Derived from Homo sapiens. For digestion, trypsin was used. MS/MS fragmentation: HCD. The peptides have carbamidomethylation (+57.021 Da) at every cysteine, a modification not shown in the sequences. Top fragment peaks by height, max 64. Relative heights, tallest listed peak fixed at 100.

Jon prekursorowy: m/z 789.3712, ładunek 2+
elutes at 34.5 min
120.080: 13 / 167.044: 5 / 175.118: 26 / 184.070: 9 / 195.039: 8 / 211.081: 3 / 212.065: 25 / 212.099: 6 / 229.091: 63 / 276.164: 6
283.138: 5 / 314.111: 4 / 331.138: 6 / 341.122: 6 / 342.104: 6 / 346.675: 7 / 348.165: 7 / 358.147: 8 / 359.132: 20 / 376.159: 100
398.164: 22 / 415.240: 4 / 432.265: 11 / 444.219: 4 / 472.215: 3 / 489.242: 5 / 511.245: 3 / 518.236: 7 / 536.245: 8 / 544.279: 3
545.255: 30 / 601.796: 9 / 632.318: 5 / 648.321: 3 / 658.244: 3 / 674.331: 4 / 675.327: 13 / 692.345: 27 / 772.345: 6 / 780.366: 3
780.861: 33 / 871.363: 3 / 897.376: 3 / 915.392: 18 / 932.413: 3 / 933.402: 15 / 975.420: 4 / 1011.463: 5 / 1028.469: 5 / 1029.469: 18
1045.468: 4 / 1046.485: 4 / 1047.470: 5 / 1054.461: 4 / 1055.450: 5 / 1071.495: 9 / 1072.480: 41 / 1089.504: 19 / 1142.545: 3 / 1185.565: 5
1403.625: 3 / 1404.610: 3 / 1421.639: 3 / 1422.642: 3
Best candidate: NNFLPNADMETRR
Confidence: high, 99%
Monoisotopic mass: 1576.7416 Da; Cleavages seen: 6 of 12; Source protein: Ubiquitin carboxyl-terminal hydrolase 9X (USP9X, Q93008); Species: Homo sapiens; Observed mass: 1576.728 Da; Order not fixed by the main ion series: P5-D8, M9-E10, T11-R12
Annotation: 120.080 [F immonium] | 175.118 [y1] | 211.081 [b2-H2O] | 212.065 [b2-NH3] | 212.099 [int. PN] | 229.091 [b2] | 283.138 [int. PNA] | 348.165 [a3] | 358.147 [b3-H2O] | 359.132 [b3-NH3] | 376.159 [b3] | 398.164 [int. PNAD] | 415.240 [y3-NH3] | 432.265 [y3] | 472.215 [b4-NH3] | 489.242 [b4] | 518.236 [int. METR] | 536.245 [y9-H2O++] | 544.279 [y4-NH3] | 545.255 [y9++] | 601.796 [y10++] | 658.244 [int. PNADME] | 674.331 [y5-H2O] | 675.327 [y11++] | 692.345 [y5] | 780.366 [prec-H2O++] | 780.861 [prec-NH3++] | 975.420 [y8-NH3] | 1071.495 [y9-H2O] | 1072.480 [y9-NH3] | 1089.504 [y9] | 1185.565 [y10-NH3] | 1403.625 [b12]